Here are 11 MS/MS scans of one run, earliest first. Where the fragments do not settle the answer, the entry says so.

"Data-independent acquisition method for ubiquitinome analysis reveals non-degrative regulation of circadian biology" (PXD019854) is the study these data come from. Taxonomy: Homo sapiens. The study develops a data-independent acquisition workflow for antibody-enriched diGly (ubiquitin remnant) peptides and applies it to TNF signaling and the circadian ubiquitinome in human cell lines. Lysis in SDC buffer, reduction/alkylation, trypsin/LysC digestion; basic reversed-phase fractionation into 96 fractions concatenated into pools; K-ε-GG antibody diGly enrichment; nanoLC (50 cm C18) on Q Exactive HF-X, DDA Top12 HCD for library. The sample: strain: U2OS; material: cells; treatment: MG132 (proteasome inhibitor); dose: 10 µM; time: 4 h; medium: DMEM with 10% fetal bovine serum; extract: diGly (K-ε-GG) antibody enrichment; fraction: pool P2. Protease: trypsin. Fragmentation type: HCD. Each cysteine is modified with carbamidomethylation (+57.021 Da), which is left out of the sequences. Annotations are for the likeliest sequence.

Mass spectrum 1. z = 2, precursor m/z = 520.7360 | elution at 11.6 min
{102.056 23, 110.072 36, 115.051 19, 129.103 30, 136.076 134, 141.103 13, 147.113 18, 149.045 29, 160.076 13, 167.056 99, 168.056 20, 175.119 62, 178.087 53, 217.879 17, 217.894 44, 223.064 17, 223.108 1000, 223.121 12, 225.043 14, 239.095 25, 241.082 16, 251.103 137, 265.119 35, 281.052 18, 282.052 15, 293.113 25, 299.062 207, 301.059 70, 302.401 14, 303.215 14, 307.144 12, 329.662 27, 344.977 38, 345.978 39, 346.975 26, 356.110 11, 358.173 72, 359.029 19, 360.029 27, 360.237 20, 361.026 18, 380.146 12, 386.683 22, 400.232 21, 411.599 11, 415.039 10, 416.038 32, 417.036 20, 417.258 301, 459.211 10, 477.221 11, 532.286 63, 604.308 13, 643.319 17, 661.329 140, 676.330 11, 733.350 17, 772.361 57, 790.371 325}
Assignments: 175.119 (y1), 417.258 (y2), 532.286 (y3), 661.329 (y4), 790.371 (y5), 477.221 (y6^2+), 251.103 (b2), 380.146 (b3), 400.232 (y2-17), 643.319 (y4-18), 772.361 (y5-18), 386.683 (y5-18^2+), 223.108 (a2), 265.119 (int. YE-28), 293.113 (int. YE), 358.173 (int. DK[GG]), 102.056 (imm. E), 136.076 (imm. Y)
Proposed peptides:
* SYEEDK[GG]R, 99%
PTMs: a diglycine remnant of ubiquitin on K6 | Formula: C42H65N13O18

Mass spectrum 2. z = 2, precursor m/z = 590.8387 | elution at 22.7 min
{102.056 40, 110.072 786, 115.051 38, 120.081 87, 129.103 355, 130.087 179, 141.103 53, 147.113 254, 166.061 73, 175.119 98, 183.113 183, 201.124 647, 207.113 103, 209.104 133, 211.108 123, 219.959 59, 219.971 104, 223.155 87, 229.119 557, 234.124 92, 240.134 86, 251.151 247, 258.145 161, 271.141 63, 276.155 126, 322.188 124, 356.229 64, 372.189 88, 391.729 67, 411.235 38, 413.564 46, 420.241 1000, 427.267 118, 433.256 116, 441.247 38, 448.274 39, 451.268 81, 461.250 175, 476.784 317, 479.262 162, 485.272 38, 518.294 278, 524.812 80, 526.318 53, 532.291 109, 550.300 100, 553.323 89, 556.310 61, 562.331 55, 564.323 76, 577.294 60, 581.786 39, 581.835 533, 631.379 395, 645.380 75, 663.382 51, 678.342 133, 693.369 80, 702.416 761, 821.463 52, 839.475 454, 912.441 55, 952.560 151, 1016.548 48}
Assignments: 147.113 (y1), 276.155 (y2), 518.294 (y3), 631.379 (y4), 702.416 (y5), 839.475 (y6), 420.241 (y6^2+), 952.560 (y7), 476.784 (y7^2+), 526.318 (y8^2+), 229.119 (b2), 479.262 (b4), 240.134 (b4^2+), 550.300 (b5), 663.382 (b6), 129.103 (y1-18), 130.087 (y1-17), 258.145 (y2-18), 821.463 (y6-18), 411.235 (y6-18^2+), 211.108 (b2-18), 461.250 (b4-18), 532.291 (b5-18), 1016.548 (b8-18), 102.056 (a1), 201.124 (a2), 451.268 (a4), 581.835 (prec-18^2+), 209.104 (int. HA), 223.155 (int. LH-28), 251.151 (int. LH), 322.188 (int. LHA), 356.229 (int. LK[GG]), 372.189 (int. K[GG]E), 427.267 (int. ALK[GG]), 485.272 (int. LK[GG]E), 556.310 (int. ALK[GG]E), 564.323 (int. HALK[GG]), 110.072 (imm. H)
Proposed peptides:
* EVLHALK[GG]EK, 99%
PTMs: a diglycine remnant of ubiquitin on K7 | Formula: C52H89N15O16

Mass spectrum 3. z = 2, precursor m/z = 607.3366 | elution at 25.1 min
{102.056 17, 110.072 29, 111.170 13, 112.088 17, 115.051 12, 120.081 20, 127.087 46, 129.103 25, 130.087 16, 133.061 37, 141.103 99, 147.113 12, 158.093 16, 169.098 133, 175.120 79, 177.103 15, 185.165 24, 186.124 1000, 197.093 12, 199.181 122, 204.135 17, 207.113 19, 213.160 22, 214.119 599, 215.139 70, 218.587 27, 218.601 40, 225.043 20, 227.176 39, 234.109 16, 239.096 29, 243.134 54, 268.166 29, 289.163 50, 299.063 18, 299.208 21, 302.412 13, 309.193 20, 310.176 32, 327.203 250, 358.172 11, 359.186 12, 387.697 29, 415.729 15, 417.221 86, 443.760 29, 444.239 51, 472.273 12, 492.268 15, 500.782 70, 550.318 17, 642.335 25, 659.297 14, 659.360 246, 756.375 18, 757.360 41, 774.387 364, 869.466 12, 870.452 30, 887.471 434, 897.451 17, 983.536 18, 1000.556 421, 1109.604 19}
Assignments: 175.120 (y1), 289.163 (y2), 417.221 (y3), 659.360 (y4), 774.387 (y5), 387.697 (y5^2+), 887.471 (y6), 444.239 (y6^2+), 1000.556 (y7), 500.782 (y7^2+), 550.318 (y8^2+), 214.119 (b2), 327.203 (b3), 158.093 (y1-17), 642.335 (y4-17), 756.375 (y5-18), 757.360 (y5-17), 869.466 (y6-18), 870.452 (y6-17), 983.536 (y7-17), 492.268 (y7-17^2+), 197.093 (b2-17), 309.193 (b3-18), 310.176 (b3-17), 186.124 (a2), 299.208 (a3), 185.165 (int. VL-28), 199.181 (int. LL-28), 213.160 (int. VL), 227.176 (int. LL), 358.172 (int. DK[GG]), 112.088 (imm. R-17)
Proposed peptides:
* NVLLDK[GG]QNR, 99%
PTMs: a diglycine remnant of ubiquitin on K6 | Formula: C50H88N18O17

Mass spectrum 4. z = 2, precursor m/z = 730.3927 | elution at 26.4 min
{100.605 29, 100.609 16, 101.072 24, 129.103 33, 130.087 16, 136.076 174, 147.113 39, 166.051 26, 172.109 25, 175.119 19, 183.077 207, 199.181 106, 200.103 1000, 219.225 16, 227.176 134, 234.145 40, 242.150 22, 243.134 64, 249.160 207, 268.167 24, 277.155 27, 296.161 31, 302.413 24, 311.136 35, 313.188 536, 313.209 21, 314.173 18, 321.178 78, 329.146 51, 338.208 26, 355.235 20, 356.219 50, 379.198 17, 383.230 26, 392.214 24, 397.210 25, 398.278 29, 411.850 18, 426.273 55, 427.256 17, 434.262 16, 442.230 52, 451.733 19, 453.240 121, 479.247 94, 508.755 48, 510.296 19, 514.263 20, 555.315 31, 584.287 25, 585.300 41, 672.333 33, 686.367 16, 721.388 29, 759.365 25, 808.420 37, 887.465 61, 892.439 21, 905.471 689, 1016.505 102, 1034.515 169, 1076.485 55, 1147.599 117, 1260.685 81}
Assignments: 147.113 (y1), 234.145 (y2), 321.178 (y3), 392.214 (y4), 479.247 (y5), 721.388 (y6), 808.420 (y7), 905.471 (y8), 453.240 (y8^2+), 1034.515 (y9), 1147.599 (y10), 1260.685 (y11), 200.103 (b2), 313.188 (b3), 426.273 (b4), 555.315 (b5), 129.103 (y1-18), 130.087 (y1-17), 887.465 (y8-18), 1016.505 (y9-18), 508.755 (y9-18^2+), 686.367 (y12-17^2+), 183.077 (b2-17), 296.161 (b3-17), 172.109 (a2), 398.278 (a4), 199.181 (int. LL-28), 227.176 (int. LL), 242.150 (int. QL), 243.134 (int. LE), 338.208 (int. LLE-18), 355.235 (int. QLL), 356.219 (int. LLE), 514.263 (int. PSK[GG]S), 585.300 (int. PSK[GG]SA), 672.333 (int. PSK[GG]SAS), 101.072 (imm. Q)
Proposed peptides:
* AQLLEPSK[GG]SASSK, 99%
PTMs: a diglycine remnant of ubiquitin on K8 | Formula: C61H106N18O23

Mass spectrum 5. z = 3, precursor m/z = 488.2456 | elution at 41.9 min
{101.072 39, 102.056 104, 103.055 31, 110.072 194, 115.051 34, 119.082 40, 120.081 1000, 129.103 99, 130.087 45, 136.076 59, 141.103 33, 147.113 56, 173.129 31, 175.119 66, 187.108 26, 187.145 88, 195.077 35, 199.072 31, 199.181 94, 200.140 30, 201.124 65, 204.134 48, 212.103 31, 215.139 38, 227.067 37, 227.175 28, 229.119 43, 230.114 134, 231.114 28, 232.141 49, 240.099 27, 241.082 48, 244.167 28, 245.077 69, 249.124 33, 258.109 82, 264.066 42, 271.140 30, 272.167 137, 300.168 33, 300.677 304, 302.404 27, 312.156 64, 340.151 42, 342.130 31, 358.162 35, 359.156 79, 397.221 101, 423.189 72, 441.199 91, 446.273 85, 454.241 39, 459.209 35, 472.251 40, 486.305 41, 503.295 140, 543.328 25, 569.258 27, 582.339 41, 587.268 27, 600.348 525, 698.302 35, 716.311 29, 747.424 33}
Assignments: 147.113 (y1), 204.134 (y2), 446.273 (y3), 503.295 (y4), 600.348 (y5), 300.677 (y5^2+), 747.424 (y6), 245.077 (b2), 358.162 (b3), 459.209 (b4), 587.268 (b5), 716.311 (b6), 129.103 (y1-18), 130.087 (y1-17), 187.108 (y2-17), 227.067 (b2-18), 340.151 (b3-18), 441.199 (b4-18), 569.258 (b5-18), 698.302 (b6-18), 102.056 (a1), 187.145 (int. IT-28), 201.124 (int. DI-28), 212.103 (int. TQ-18), 215.139 (int. IT), 229.119 (int. DI), 230.114 (int. TQ), 240.099 (int. QE-18), 258.109 (int. QE), 300.168 (int. GK[GG]), 359.156 (int. TQE), 397.221 (int. PGK[GG]), 454.241 (int. PGK[GG]G), 101.072 (imm. Q), 120.081 (imm. F)
Proposed peptides:
* EDITQEFPGK[GG]GK, 99%
PTMs: a diglycine remnant of ubiquitin on K10 | Formula: C63H99N17O23

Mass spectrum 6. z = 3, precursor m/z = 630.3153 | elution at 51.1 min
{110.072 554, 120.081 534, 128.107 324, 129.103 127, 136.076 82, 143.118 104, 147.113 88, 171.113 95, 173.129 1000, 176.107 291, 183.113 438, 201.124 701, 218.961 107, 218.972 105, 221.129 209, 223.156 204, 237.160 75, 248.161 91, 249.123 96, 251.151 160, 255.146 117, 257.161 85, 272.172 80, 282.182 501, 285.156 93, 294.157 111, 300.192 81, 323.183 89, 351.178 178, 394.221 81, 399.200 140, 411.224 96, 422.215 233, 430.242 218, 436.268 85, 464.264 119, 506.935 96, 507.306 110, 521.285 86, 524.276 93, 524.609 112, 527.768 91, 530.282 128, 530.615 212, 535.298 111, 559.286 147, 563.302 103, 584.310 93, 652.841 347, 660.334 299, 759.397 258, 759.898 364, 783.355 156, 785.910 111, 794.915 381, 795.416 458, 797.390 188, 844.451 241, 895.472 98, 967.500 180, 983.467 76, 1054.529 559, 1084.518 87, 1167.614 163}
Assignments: 147.113 (y1), 248.161 (y2), 411.224 (y3), 783.355 (y6), 983.467 (y8), 1084.518 (y9), 249.123 (b2), 129.103 (y1-18), 221.129 (a2), 120.081 (imm. F), 136.076 (imm. Y)
Proposed peptides:
* FTNSK[GG]LTSLNEEYTK, 90%
PTMs: a diglycine remnant of ubiquitin on K5 | Formula: C82H129N21O30
Likely interfering peptide: VTVAGGVHISGLHTESAPR/3 at m/z 630.01, with 201.124 (b2), 272.172 (y2), 300.192 (b3), 430.242 (y4), 559.286 (y5), 660.334 (y6), 797.390 (y7), 967.500 (y9), 1054.529 (y10), 1167.614 (y11)

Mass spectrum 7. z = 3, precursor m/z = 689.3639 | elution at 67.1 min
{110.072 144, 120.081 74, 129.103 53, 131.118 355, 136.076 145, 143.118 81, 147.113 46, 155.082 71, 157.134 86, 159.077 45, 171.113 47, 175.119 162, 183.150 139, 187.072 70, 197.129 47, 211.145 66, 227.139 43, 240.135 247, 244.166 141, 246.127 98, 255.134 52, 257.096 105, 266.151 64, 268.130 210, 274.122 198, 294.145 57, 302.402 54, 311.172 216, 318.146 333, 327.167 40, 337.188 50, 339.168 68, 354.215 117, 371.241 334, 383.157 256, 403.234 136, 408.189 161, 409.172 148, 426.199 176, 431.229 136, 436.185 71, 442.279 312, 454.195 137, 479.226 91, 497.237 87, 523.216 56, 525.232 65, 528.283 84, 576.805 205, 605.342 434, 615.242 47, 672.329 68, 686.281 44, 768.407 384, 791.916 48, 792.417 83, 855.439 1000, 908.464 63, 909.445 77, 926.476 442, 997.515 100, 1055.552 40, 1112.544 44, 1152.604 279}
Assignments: 147.113 (y1), 244.166 (y2), 1055.552 (y9), 528.283 (y9^2+), 1152.604 (y10), 576.805 (y10^2+), 791.916 (y14^2+), 274.122 (b2), 129.103 (y1-18), 227.139 (y2-17), 246.127 (a2), 136.076 (imm. Y), 792.417 (y14^2+ M+1)
Proposed peptides:
* LCPLPGYLPPTK[GG]NGAEPK, 90%
PTMs: a diglycine remnant of ubiquitin on K12 | Formula: C93H148N24O27S

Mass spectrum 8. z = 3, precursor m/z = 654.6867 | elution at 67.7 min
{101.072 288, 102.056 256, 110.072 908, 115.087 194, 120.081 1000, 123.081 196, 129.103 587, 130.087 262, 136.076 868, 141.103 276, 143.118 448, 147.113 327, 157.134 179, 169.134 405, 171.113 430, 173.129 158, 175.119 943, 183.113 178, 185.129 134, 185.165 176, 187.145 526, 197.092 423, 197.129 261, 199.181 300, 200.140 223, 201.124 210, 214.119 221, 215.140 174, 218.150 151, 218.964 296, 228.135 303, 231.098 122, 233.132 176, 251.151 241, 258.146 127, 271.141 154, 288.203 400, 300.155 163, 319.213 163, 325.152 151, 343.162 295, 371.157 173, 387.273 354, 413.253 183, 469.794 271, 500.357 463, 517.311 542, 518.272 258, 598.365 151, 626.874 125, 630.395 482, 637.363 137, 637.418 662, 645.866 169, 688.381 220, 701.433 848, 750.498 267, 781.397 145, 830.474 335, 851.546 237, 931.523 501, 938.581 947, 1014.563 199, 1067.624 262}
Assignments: 175.119 (y1), 288.203 (y2), 517.311 (y4), 630.395 (y5), 701.433 (y6), 830.474 (y7), 931.523 (y8), 171.113 (b2), 413.253 (b3), 688.381 (b5), 1014.563 (y9-64), 143.118 (a2), 518.272 (int. K[GG]QF), 101.072 (imm. Q), 102.056 (imm. E), 120.081 (imm. F)
Proposed peptides:
* VAK[GG]QFPVM[Oxidation]TEAITQIR, 99%
PTMs: a diglycine remnant of ubiquitin on K3 and oxidation on M8 | Formula: C86H144N24O26S

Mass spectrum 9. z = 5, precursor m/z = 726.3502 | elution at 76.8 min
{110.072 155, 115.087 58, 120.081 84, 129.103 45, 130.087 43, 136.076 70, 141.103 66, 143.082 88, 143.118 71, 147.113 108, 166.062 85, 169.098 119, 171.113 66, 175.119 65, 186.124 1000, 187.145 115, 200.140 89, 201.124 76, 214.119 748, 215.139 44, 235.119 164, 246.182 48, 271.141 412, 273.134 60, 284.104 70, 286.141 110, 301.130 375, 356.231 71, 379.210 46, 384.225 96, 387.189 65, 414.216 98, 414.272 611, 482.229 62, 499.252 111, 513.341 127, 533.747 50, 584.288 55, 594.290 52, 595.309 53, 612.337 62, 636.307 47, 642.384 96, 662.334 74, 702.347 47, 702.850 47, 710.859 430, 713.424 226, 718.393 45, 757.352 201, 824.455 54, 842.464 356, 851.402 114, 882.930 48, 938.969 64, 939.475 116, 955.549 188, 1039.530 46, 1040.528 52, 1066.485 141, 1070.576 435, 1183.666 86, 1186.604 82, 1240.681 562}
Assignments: 175.119 (y1), 379.210 (y3), 636.307 (y5), 851.402 (y7), 143.082 (b2), 214.119 (b3), 115.087 (a2), 186.124 (a3), 120.081 (imm. F)
Proposed peptides:
* AAAASAAEAGIATTGTEDSDDALLK[GG]M[Oxidation]TISQQEFGR, 60%
* something else, 40%
Likely interfering peptide: YHIDLDPHFNDILGQHSR/3 at m/z 726.36, with 301.130 (b2), 414.216 (b3), 584.288 (y5), 757.352 (b6), 1039.530 (y9), 1186.604 (y10)

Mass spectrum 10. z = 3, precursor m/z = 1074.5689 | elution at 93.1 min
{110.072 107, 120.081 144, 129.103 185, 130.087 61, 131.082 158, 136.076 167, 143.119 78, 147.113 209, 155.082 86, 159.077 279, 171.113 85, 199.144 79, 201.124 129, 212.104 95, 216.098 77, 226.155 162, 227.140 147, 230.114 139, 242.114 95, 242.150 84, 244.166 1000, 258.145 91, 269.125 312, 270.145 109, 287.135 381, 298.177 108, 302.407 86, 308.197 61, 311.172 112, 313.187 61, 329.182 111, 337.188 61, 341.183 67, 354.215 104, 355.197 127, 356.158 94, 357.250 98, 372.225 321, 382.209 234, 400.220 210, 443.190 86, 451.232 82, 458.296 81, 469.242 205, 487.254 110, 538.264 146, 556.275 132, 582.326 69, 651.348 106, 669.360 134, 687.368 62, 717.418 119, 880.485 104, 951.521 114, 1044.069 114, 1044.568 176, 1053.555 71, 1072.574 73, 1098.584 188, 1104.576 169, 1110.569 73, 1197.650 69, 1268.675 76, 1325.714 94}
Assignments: 147.113 (y1), 244.166 (y2), 357.250 (y3), 458.296 (y4), 717.418 (y7), 880.485 (y8), 951.521 (y9), 1098.584 (y10), 1197.650 (y11), 1325.714 (y12), 1104.576 (y19^2+), 159.077 (b2), 230.114 (b3), 287.135 (b4), 400.220 (b5), 487.254 (b6), 687.368 (b8), 129.103 (y1-18), 130.087 (y1-17), 226.155 (y2-18), 227.140 (y2-17), 1072.574 (y19-64^2+), 212.104 (b3-18), 269.125 (b4-18), 382.209 (b5-18), 469.242 (b6-18), 556.275 (b7-18), 669.360 (b8-18), 1053.555 (b12-18), 131.082 (a2), 372.225 (a5), 143.119 (int. GL-28), 155.082 (int. GP), 171.113 (int. GL), 201.124 (int. LS), 242.150 (int. AGL), 258.145 (int. GLS), 308.197 (int. PPL), 313.187 (int. AAGL), 329.182 (int. AGLS), 120.081 (imm. F), 136.076 (imm. Y)
Proposed peptides:
* SAAGLSSLVDLGPPLM[Oxidation]EK[GG]QVFAYSTATIPK, 99%
PTMs: oxidation on M16 and a diglycine remnant of ubiquitin on K18 | Formula: C144H233N35O46S

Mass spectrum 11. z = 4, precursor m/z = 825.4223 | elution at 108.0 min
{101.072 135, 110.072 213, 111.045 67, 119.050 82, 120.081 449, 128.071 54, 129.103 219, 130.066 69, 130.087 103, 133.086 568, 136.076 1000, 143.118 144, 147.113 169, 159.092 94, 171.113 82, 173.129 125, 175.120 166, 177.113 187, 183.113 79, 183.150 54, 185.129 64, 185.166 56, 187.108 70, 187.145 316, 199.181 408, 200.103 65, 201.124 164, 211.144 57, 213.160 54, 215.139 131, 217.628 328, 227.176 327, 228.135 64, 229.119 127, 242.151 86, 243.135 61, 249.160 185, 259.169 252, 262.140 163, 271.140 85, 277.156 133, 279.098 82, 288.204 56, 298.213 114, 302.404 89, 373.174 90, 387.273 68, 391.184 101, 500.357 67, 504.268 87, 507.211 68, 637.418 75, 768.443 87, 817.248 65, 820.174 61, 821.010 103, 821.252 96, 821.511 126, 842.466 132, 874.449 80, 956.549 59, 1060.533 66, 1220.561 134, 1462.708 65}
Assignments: 147.113 (y1), 262.140 (y2), 391.184 (y3), 504.268 (y4), 874.449 (y7), 1060.533 (y8), 1220.561 (y9), 1462.708 (y10), 227.176 (b2), 298.213 (b3), 842.466 (b9), 129.103 (y1-18), 130.087 (y1-17), 373.174 (y3-18), 199.181 (a2), 242.151 (int. GAL), 507.211 (int. YDVE), 101.072 (imm. Q), 136.076 (imm. Y), 159.092 (imm. W)
Proposed peptides:
* LLAVTDTGALYLYDVEVK[GG]CWEQLLEDK, 90%
PTMs: a diglycine remnant of ubiquitin on K18 | Formula: C149H232N34O48S